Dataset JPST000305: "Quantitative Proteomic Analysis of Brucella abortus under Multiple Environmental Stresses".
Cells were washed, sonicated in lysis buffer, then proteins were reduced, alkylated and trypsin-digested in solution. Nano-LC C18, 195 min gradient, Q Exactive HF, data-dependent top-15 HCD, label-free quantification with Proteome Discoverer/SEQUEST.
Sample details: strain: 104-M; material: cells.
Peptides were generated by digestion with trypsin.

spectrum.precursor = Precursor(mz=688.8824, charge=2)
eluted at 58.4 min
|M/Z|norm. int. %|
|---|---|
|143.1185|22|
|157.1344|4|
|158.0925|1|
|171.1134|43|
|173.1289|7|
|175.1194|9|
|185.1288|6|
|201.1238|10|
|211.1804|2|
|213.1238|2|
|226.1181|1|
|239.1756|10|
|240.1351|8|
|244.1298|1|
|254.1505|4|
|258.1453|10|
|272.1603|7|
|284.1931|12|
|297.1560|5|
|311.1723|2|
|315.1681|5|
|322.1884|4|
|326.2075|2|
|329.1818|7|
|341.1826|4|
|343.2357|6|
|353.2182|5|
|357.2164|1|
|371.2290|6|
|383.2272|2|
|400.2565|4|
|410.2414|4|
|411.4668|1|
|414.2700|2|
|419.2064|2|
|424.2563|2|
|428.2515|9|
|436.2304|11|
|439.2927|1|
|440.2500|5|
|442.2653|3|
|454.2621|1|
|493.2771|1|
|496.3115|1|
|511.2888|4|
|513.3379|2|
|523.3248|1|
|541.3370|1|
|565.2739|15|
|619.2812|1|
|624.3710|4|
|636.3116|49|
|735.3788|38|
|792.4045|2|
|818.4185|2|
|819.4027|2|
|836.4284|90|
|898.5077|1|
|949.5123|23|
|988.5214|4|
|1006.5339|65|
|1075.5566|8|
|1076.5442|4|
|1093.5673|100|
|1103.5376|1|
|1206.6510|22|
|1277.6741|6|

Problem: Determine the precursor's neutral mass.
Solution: Take the m/z, subtract 1.00728, multiply what remains by 2, and you get 1375.750 Da.

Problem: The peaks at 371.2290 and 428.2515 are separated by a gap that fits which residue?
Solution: The interval measures 57.0225 and matches glycine (G), residue mass 57.0215.

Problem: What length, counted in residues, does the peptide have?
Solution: Number of residues: 13.

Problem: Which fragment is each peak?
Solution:
175.1194  y1 +R
322.1884  y2 +F
436.2304  y3 +N
565.2739  y4 +E
636.3116  y5 +A
735.3788  y6 +V
836.4284  y7 +T
949.5123  y8 +L
1006.5339  y9 +G
1093.5673  y10 +S
1206.6510  y11 +L
171.1134  b2 +VA
371.2290  b4 +LS
428.2515  b5 +G
541.3370  b6 +L
158.0925  y1-NH3
419.2064  y3-NH3
619.2812  y5-NH3
818.4185  y7-H2O
819.4027  y7-NH3
988.5214  y9-H2O
1075.5566  y10-H2O
1076.5442  y10-NH3
353.2182  b4-H2O
410.2414  b5-H2O
523.3248  b6-H2O
624.3710  b7-H2O
143.1185  a2
343.2357  a4
400.2565  a5
513.3379  a6
157.1344  internal AL-CO
173.1289  internal LS-CO
185.1288  internal AL
201.1238  internal LS
240.1351  internal LSG-H2O
254.1505  internal ALS-H2O
258.1453  internal LSG
272.1603  internal ALS
329.1818  internal ALSG

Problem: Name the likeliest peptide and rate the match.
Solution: VALSGLTVAENFR - high, 99%

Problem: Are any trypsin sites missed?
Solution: The peptide contains none.

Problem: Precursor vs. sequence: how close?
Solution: The theoretical value, m/z 688.8803, yields a relative error of +3.1 ppm.

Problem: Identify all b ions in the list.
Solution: b2, b4, b5 and b6.

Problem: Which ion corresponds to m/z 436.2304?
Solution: The peak at m/z 436.2304 comes from y3, that is, the last 3 residues (NFR), charge 1+.